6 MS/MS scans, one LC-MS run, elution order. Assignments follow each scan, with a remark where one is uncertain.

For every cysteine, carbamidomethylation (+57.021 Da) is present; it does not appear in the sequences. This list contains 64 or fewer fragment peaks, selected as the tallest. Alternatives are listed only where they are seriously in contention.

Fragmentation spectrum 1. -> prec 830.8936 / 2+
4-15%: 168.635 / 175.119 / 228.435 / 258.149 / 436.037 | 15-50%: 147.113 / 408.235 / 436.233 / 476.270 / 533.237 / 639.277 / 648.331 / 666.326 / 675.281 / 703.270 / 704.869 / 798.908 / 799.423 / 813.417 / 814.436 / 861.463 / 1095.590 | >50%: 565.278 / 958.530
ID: STTM(ox)EHPSLGQLSEK
Reliability: highly likely, 90%
Runners-up: none in contention
Molecular formula: C68H113N19O27S; Explained intensity: 42%; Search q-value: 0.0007
Peak annotations: 147.11 -> y1 | 258.15 -> y2-H2O | 476.27 -> y4 | 639.28 -> b6-CH4SO | 675.28 -> a6 | 703.27 -> b6 | 861.46 -> y8 | 958.53 -> y9 | 1095.59 -> y10

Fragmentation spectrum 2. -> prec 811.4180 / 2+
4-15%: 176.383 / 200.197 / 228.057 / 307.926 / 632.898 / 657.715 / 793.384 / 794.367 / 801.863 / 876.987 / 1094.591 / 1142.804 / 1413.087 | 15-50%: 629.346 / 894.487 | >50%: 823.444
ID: TGPSGQSLAPPPPPYR
Reliability: highly likely, 90%
Runners-up: none in contention
Molecular formula: C73H112N20O22; Explained intensity: 52%; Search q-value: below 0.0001
Peak annotations: 629.35 -> y5 | 823.44 -> y7 | 894.49 -> y8 | 1094.59 -> y10

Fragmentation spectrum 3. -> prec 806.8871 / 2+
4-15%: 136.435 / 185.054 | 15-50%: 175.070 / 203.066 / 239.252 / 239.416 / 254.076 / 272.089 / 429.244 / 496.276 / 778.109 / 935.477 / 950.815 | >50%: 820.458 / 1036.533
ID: DSSSSLTDPQVSYVK
Reliability: highly likely, 90%
Runners-up: none in contention
Molecular formula: C68H109N17O28; Explained intensity: 72%; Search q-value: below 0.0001
Peak annotations: 175.07 -> a2 | 185.05 -> b2-H2O | 203.07 -> b2 | 272.09 -> b3-H2O | 496.28 -> y4 | 820.46 -> y7 | 935.48 -> y8 | 1036.53 -> y9

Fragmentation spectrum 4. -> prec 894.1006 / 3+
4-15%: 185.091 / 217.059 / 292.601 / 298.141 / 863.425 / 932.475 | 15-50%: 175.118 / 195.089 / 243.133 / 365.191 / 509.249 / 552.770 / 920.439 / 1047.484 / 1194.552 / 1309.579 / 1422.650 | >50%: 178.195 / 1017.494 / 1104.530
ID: GELETLGTTYPAETLSPGGNATQSGTK
Reliability: about even, 60%
Runners-up: none in contention
Peak annotations: 185.09 -> SP internal | 243.13 -> EL internal | 298.14 -> PAE internal | 509.25 -> y11++ | 552.77 -> y12++ | 863.43 -> y9 | 920.44 -> y10 | 1017.49 -> y11 | 1047.48 -> b10-H2O | 1104.53 -> y12

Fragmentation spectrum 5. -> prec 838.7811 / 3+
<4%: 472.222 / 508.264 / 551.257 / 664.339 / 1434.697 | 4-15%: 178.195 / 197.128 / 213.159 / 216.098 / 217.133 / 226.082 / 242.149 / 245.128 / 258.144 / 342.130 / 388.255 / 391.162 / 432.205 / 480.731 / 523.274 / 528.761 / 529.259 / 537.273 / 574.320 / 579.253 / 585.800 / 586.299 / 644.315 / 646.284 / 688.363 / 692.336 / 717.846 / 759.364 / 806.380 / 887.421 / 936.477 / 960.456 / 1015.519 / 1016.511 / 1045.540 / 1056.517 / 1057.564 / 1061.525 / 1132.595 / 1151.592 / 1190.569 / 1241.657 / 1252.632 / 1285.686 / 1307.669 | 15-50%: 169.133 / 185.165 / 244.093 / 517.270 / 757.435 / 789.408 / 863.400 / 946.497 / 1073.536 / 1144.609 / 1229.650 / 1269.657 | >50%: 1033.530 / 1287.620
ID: VIPSQEHLNGPLPVPFTNGEIQK
Reliability: highly likely, 90%
Runners-up: none in contention
Molecular formula: C114H180N30O34; Explained intensity: 39%; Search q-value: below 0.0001
Peak annotations: 185.17 -> a2 | 213.16 -> b2 | 258.14 -> y2-NH3 | 388.26 -> y3 | 508.26 -> y9-H2O++ | 517.27 -> y9++ | 574.32 -> y5 | 579.25 -> PSQEH internal | 646.28 -> PFTNGE internal | 688.36 -> y6 | 692.34 -> PSQEHL internal | 789.41 -> y7 | 936.48 -> y8 | 1015.52 -> y9-H2O | 1016.51 -> y9-NH3 | 1033.53 -> y9 | 1132.60 -> y10 | 1151.59 -> y21++ | 1229.65 -> y11 | 1285.69 -> b12
Probably co-isolated: NEFPEDPEFEAVVR (2+, m/z 839.39): 244.09 -> b2 | 391.16 -> b3 | 946.50 -> y8 | 1061.53 -> y9 | 1190.57 -> y10 | 1287.62 -> y11 | 1434.70 -> y12

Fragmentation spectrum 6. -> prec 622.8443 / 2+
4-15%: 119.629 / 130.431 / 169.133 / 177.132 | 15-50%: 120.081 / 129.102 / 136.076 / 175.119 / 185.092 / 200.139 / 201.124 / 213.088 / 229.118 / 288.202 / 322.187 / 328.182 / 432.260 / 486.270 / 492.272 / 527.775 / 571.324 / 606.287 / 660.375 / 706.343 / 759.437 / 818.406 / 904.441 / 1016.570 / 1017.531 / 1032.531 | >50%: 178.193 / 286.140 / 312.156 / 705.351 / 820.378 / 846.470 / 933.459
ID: DLGLSVLDVSAR
Reliability: almost certain, 99%
Runners-up: none in contention
Molecular formula: C53H93N15O19; Explained intensity: 26%; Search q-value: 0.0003
Peak annotations: 175.12 -> y1 | 201.12 -> a2 | 229.12 -> b2 | 286.14 -> b3 | 432.26 -> y4 | 660.38 -> y6 | 759.44 -> y7 | 846.47 -> y8 | 1016.57 -> y10

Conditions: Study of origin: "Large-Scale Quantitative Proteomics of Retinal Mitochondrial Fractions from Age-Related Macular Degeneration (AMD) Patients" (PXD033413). Sample source (organism): Homo sapiens. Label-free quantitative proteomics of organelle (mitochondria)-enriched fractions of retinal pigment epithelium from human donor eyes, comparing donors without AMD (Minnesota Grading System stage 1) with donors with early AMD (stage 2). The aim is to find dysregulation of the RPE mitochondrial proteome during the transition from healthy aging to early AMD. Sample details: material: retinal pigment epithelium, organelle-enriched fraction; clinical group: no AMD (Minnesota Grading System stage 1). Digest: trypsin. Acquisition was done on Orbitrap Fusion Lumos.